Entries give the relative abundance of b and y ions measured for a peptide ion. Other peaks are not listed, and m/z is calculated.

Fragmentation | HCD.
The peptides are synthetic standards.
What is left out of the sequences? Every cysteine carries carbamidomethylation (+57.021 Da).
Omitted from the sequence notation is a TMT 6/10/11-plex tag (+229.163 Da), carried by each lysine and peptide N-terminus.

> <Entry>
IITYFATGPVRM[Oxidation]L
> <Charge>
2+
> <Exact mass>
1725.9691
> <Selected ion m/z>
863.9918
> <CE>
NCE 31
m/z,intensity,annotation
343.254,1.000,b1
456.338,0.540,b2
724.927,0.320,b11^2
557.386,0.260,b3
720.449,0.180,b4
867.518,0.180,b5
938.555,0.150,b6
1384.729,0.140,y12
1039.603,0.100,b7
1271.645,0.100,y11
1096.624,0.080,b8
688.381,0.070,y6
789.429,0.070,y7
798.445,0.070,b12^2
860.466,0.070,y8
1007.534,0.060,y9
1170.598,0.050,y10
1292.745,0.040,b10
279.137,0.030,y2
631.360,0.030,y5
435.238,0.020,y3

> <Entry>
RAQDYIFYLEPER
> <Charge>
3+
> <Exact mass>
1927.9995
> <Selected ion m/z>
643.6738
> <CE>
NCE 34
m/z,intensity,annotation
350.701,1.000,b4^2
401.214,0.390,y3
562.309,0.370,b7^2
432.232,0.330,b5^2
488.774,0.330,b6^2
175.119,0.310,y1
700.394,0.180,b4
764.904,0.170,b10^2
953.473,0.170,y7
806.404,0.160,y6
530.257,0.130,y4
1229.620,0.070,y9
863.457,0.060,b5
976.541,0.060,b6
1123.610,0.040,b7
293.187,0.030,b3^2
1066.557,0.030,y8
193.639,0.020,b1^2
877.951,0.020,b12^2
386.271,0.010,b1
1286.673,0.010,b8

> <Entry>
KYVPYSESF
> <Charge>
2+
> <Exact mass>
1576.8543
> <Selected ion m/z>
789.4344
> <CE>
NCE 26
m/z,intensity,annotation
663.379,1.000,b7^2
849.560,0.980,b3
706.895,0.960,b8^2
729.309,0.620,y6
555.342,0.330,b5^2
598.858,0.240,b6^2
750.491,0.170,b2
253.118,0.140,y2
1109.676,0.140,b5
587.428,0.100,b1
1196.708,0.090,b6
1325.751,0.090,b7
166.086,0.060,y1
828.377,0.040,y7
473.810,0.030,b4^2
469.193,0.020,y4

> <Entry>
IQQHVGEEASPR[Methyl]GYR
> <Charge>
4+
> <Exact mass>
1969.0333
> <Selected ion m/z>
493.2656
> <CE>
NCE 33
m/z,intensity,annotation
568.278,1.000,y10^2
599.371,0.520,b3
617.812,0.480,y11^2
368.719,0.470,b4^2
471.313,0.210,b2
410.725,0.140,y7^2
418.253,0.100,b5^2
475.246,0.090,y8^2
736.430,0.090,b4
343.254,0.080,b1
175.119,0.060,y1
539.767,0.060,y9^2
575.806,0.060,b8^2
686.342,0.060,y12^2
457.897,0.050,y12^3
511.285,0.040,b7^2
395.204,0.030,y3
446.764,0.030,b6^2
331.690,0.020,y5^2
611.325,0.010,b9^2

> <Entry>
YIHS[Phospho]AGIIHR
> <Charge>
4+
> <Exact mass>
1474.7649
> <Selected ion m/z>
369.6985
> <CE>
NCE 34
m/z,intensity,annotation
312.178,1.000,y2
175.119,0.770,y1
393.234,0.640,b1
506.318,0.540,b2
425.262,0.470,y3
405.691,0.320,b4^2
322.192,0.300,b3^2
469.720,0.280,b6^2
156.593,0.180,y2^2
595.367,0.090,y5
643.377,0.080,b3
213.135,0.070,y3^2
538.346,0.060,y4
441.210,0.050,b5^2
298.187,0.030,y5^2
666.405,0.030,y6
269.677,0.010,y4^2